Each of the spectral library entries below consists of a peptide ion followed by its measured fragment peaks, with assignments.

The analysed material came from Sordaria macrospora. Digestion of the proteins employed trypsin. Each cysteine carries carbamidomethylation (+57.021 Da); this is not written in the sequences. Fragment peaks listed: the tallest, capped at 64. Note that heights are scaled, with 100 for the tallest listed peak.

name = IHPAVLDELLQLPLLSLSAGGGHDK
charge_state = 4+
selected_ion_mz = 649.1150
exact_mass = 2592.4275
1251.67:100 [y13];
875.46:71 [b8];
928.45:46 [y10];
988.54:42 [b9];
1041.53:38 [y11];
728.33:33 [y8];
242.15:21 [internal LQ];
211.14:20 [internal LP];
369.22:20;
183.14:17;
841.41:16 [y9];
570.27:15 [y6];
738.40:14;
251.15:14 [b2];
641.30:13 [y7];
1364.75:13 [y14];
746.42:11 [b7];
214.16:11 [internal LQ-CO];
324.23:10 [internal LPL];
518.31:10 [b5];
496.28:9 [internal PAVLD];
1154.61:9 [y12];
631.39:8 [b6];
625.32:7 [internal PAVLDE];
684.37:6;
358.17:6;
393.25:6;
355.23:5 [internal LLQ];
197.13:5;
1229.68:5 [b11];
354.15:5;
245.08:4 [internal DE];
1101.63:4 [b10];
831.40:4;
234.12:4;
521.27:4 [y11^2];
513.24:4 [y5];
1102.62:4;
411.26:4 [internal PLLS];
419.24:3 [b4];
268.17:3 [internal PAV];
673.32:3;
960.55:2 [a9];
990.53:2;
435.26:2;
301.78:2;
847.46:2 [a8];
1253.66:2;
1234.66:2;
600.31:2;
737.90:2 [y15-H2O^2];
438.23:2;
224.14:2;
399.20:2 [y3];
196.14:2;
381.25:2 [internal PAVL];
946.47:2;
910.44:2 [y10-H2O];
574.33:2;
1233.67:2;
225.12:2;
689.36:2;
227.17:2 [internal LL];
322.18:2
$$$$
Probability correct: 0.99

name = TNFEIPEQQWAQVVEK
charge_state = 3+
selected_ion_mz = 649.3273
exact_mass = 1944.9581
859.47:100 [y7];
673.39:93 [y6];
492.21:61 [b4];
216.10:53 [b2];
159.09:53 [imm(W)];
375.22:35 [y3];
227.10:35 [internal PE];
355.16:35 [internal PEQ];
483.22:34 [internal PEQQ];
277.12:33 [internal FE];
605.29:30 [b5];
970.50:27 [y8-NH3];
363.17:27 [b3];
671.34:26 [y11^2];
602.35:25 [y5];
987.53:24 [y8];
475.18:22 [b4-NH3];
474.29:19 [y4];
258.15:17 [y2-H2O];
397.21:17;
147.11:16 [y1];
386.18:15 [internal QWA];
1098.55:14 [y9-NH3];
588.26:14 [b5-NH3];
447.19:14;
276.16:14 [y2];
587.29:13 [b5-H2O];
584.32:13;
485.25:11 [y8-H2O^2];
372.19:11;
390.20:11 [internal FEI];
1341.67:11 [y11];
464.21:11 [a4];
299.17:11 [internal AQV];
577.30:10 [a5];
669.30:10 [internal PEQQW];
662.82:10 [y11-NH3^2];
200.10:10 [internal AQ];
318.14:9;
257.12:9 [internal QQ];
474.20:9 [b4-H2O];
240.10:9;
497.21:9;
466.19:8;
391.16:8 [internal NFE];
549.29:8 [y9-H2O^2];
239.11:8;
844.32:7;
244.13:7;
768.38:7;
249.12:6 [internal FE-CO];
1244.61:5 [y10];
1115.58:5 [y9];
967.46:5;
596.29:5;
702.35:4 [b6];
1087.49:4 [b9];
988.52:4;
262.12:4 [internal NF];
562.30:4;
467.22:4;
740.34:4 [internal PEQQWA];
681.35:4;
374.13:4
$$$$
Probability correct: 0.99

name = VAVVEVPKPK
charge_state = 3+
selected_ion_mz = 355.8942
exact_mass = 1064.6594
143.12:100 [a2];
469.31:84 [y4];
697.43:77 [y6];
171.11:75 [b2];
226.15:68 [y2-H2O];
244.17:61 [y2];
171.15:55 [internal VV-CO];
568.38:46 [y5];
796.49:45 [y7];
229.12:33 [internal VE];
199.14:22 [internal VV];
129.10:20 [y1-H2O];
86.10:20;
201.12:17 [internal VE-CO];
328.19:14 [internal VVE];
399.22:12 [internal AVVE];
679.41:12 [y6-H2O];
196.91:11;
136.08:11;
270.18:10 [b3];
84.08:9 [imm(K-NH3)];
372.26:5 [y3];
225.16:5;
235.16:4 [y4^2];
147.11:4 [y1];
126.46:4;
398.75:4 [y7^2];
126.44:4;
761.10:3;
126.47:3;
325.22:3 [internal VPK];
300.16:3;
110.07:3;
471.26:3;
332.46:2;
371.23:2;
451.30:2 [y4-H2O];
313.76:2;
294.95:2;
102.06:2 [imm(E)];
171.52:2;
177.89:2
$$$$
Probability correct: 0.99

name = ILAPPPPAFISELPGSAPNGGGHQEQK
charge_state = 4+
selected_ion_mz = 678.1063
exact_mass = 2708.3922
1363.62:100 [y14];
1051.49:68 [y10];
227.17:23 [b2];
904.53:16 [b9];
936.48:16;
199.18:14 [a2];
1049.56:14;
242.11:13 [internal PGS];
607.33:13;
313.15:12 [internal PGSA];
757.46:11 [b8];
295.14:11;
298.21:10 [b3];
720.40:9;
789.42:9;
840.39:9 [y8];
1233.67:7 [b12];
1034.46:7 [y10-NH3];
1345.61:7 [y14-H2O];
918.47:6;
954.43:6 [y9];
460.25:6 [internal PPPPA];
285.16:5;
1007.52:5;
224.10:5 [internal PGS-H2O];
217.08:5 [internal SE];
275.17:4 [y2];
791.45:4;
199.07:3 [internal SE-H2O];
807.44:3;
1266.57:3 [y13];
937.47:3;
532.27:3 [y4];
623.35:3 [internal PPPAFI];
908.48:2;
561.77:2 [y11^2];
1021.57:2;
1089.46:2;
258.15:2 [y2-NH3];
738.86:2 [y15^2];
517.74:2 [y10-NH3^2];
609.27:2;
669.34:2 [y5];
633.79:2 [y13^2];
2242.67:2;
777.32:2;
492.31:2 [b5];
952.52:2;
257.16:2 [y2-H2O];
692.40:2;
1122.53:2 [y11];
855.47:2;
839.42:2;
1090.48:2;
330.18:2;
783.35:2;
832.36:2;
363.20:1 [internal APPP];
212.10:1 [internal PN];
386.20:1 [y3-H2O];
727.36:1;
605.28:1 [y12^2];
1086.63:1 [b11-H2O];
545.24:1
$$$$
Probability correct: 0.99

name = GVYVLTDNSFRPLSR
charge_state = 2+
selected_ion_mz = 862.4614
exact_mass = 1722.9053
488.77:100 [y8^2];
1705.90:83;
320.16:43 [b3];
1252.62:36 [b11];
1175.58:36 [y10-NH3];
472.29:36 [y4];
136.08:32 [imm(Y)];
1288.66:30 [y11-NH3];
185.16:28 [internal VL-CO];
175.12:23 [y1];
1511.58:22;
1058.41:19;
419.23:18 [b4];
1221.48:16;
976.54:16 [y8];
703.78:14;
1074.53:13 [y9-NH3];
1687.88:13;
1549.81:13 [b14];
840.45:12;
1567.80:12;
959.50:12 [y8-NH3];
943.39:11;
213.16:11 [internal VL];
129.10:11 [a2];
784.42:11 [y13^2];
1192.61:9 [y10];
798.46:9;
1510.58:9;
262.15:8 [y2];
391.23:8 [a4];
1387.74:8 [y12-NH3];
482.23:8;
290.11:8;
235.14:7 [internal VY-CO];
700.31:7;
1132.58:6;
845.46:6 [y7-NH3];
1305.70:6 [y11];
653.35:6 [y11^2];
847.46:6;
1521.79:6;
275.14:6;
1091.56:5 [y9];
1149.58:5;
263.14:5 [internal VY];
532.31:5 [b5];
1424.56:5;
1493.58:5;
702.88:4 [y12^2];
1270.65:4;
1531.78:4 [b14-H2O];
218.15:4;
611.37:4 [y5-NH3];
1190.50:4;
758.43:4 [y6-NH3];
455.26:4 [y4-NH3];
120.08:4 [imm(F)];
480.26:4 [y8-NH3^2];
820.44:4;
1036.50:4;
215.14:4 [internal LT];
1224.64:4 [a11];
175.09:3
$$$$
Probability correct: 0.99

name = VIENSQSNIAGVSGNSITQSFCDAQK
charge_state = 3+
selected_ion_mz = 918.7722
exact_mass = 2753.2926
1296.69:100;
1084.47:35 [y9];
855.37:25 [y7];
428.25:13;
997.54:11;
983.43:9 [y8];
768.33:8 [y6];
985.50:7 [b9];
621.27:7 [y5];
442.27:7;
966.40:7 [y8-NH3];
1542.70:7 [y14];
648.85:6;
541.34:5;
1113.55:5 [b11];
213.16:5 [b2];
1284.59:5 [y11];
1197.56:5 [y10];
385.25:5;
1198.55:4 [y23-NH3^2];
1836.93:4;
872.41:4 [b8];
1452.78:4;
1212.62:4 [b12];
329.18:4 [y3-NH3];
461.24:4 [y4];
513.34:4;
410.24:3;
346.21:3 [y3];
1096.53:3 [b11-NH3];
258.14:3 [y2-NH3];
1525.66:3 [y14-NH3];
328.13:3;
1098.58:3;
414.27:3;
1056.53:3 [b10];
1067.45:3 [y9-NH3];
968.47:3 [b9-NH3];
1456.65:2 [y13 iso1];
1199.62:2;
400.26:2;
259.11:2 [internal SGN];
311.17:2;
496.32:2;
346.14:2 [internal SGNS];
1039.51:2 [b10-NH3];
1278.67:2;
1398.62:2 [y12];
1553.82:2;
523.33:2;
1455.66:2 [y13];
854.41:2 [b8-H2O];
230.11:2 [internal TQ];
315.17:2 [internal SNI];
543.27:2 [b5];
1395.76:2;
1195.60:2 [b12-NH3];
671.33:2 [b6];
424.26:2;
773.35:1;
886.43:1;
342.20:1 [b3];
202.08:1 [internal NS];
215.14:1 [internal IT]
$$$$
Probability correct: 0.99